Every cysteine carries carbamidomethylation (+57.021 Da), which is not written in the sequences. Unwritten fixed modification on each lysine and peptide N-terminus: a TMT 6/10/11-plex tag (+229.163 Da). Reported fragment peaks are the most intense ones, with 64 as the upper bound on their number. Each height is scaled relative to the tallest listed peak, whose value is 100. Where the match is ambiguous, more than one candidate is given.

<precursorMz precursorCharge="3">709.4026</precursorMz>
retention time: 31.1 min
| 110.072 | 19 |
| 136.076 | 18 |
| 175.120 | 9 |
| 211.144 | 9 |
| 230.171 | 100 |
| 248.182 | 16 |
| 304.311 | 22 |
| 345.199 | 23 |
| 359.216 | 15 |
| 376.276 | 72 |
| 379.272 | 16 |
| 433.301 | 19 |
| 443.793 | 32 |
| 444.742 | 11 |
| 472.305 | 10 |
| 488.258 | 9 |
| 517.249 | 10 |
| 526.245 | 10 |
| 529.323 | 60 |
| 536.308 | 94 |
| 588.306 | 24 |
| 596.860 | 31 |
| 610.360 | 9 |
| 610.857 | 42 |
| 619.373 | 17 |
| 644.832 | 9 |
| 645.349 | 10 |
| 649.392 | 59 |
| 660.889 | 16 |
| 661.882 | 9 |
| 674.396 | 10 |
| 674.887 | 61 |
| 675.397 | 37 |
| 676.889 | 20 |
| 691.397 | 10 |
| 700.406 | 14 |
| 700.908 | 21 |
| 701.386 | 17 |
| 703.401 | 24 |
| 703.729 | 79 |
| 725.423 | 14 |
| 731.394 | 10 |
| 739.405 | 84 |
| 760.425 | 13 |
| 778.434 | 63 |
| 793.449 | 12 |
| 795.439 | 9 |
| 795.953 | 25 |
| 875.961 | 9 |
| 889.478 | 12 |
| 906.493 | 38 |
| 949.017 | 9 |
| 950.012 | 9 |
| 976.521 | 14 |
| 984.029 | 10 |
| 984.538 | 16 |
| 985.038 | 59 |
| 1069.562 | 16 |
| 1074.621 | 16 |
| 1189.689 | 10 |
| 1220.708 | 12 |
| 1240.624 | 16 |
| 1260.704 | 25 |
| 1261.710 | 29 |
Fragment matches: 376.276: y1, 536.308: y2, 649.392: y3, 778.434: y4, 906.493: y5, 1069.562: y6, 1240.624: y8, 379.272: b3++, 443.793: b4++, 472.305: b5++, 529.323: b6++, 1220.708: b7, 610.857: b7++, 674.887: b8++, 739.405: b9++, 795.953: b10++, 875.961: b11++, 760.425: y4-H2O, 444.742: y5-H2O++, 703.401: prec-H2O+++, 703.729: prec-NH3+++, 136.076: imm. Y, 230.171: tag ion
Possible sequences: {"KGIEGNYQELCK": "99%"}
Modified residues: only the fixed ones
Theoretical neutral mass: 2125.1810 Da
Backbone bonds with an ion: 9 of 11
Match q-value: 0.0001
Source protein: Long-chain-fatty-acid--CoA ligase 6 (Acsl6, P33124)
Stretches of unproven order: K1-I3

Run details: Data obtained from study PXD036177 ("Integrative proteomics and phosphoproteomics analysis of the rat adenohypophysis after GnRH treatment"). The biological source of the sample is Rattus norvegicus. Recorded for this sample: material: adenohypophysis; multiplexed conditions: negative control and GnRH (gonadorelin) treated. enzyme=trypsin. For these measurements the instrument was Q Exactive HF and fragmentation was done by HCD.